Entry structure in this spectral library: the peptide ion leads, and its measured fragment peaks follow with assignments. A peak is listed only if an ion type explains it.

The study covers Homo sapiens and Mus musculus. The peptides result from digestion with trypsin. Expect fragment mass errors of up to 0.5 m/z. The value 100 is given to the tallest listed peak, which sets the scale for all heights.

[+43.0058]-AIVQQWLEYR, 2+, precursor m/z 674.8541
228.2 = 16% <b2>
327.2 = 22% <b3>
338.2 = 47% <y2>
455.3 = 13% <b4>
456.4 = 4% <b4 isotope>
467.2 = 100% <y3>
468.3 = 20% <y3 isotope>
562.4 = 7% <y4-H2O>
580.3 = 36% <y4>
581.4 = 12% <y4 isotope>
583.4 = 15% <b5>
618.1 = 42% <y9++>
766.5 = 34% <y5>
767.6 = 21% <y5 isotope>
769.5 = 44% <b6>
770.5 = 21% <b6 isotope>
882.6 = 92% <b7>
883.5 = 36% <b7 isotope>
894.5 = 40% <y6>
895.5 = 15% <y6 isotope>
1005.6 = 6% <y7-NH3>
1006.6 = 4% <y7-NH3 isotope>
1011.6 = 30% <b8>
1012.6 = 17% <b8 isotope>
1022.6 = 42% <y7>
1023.7 = 20% <y7 isotope>
1121.6 = 13% <y8>
1122.8 = 7% <y8 isotope>
1174.5 = 16% <b9>
1175.6 = 7% <b9 isotope>
Assignment confidence: probable, 90%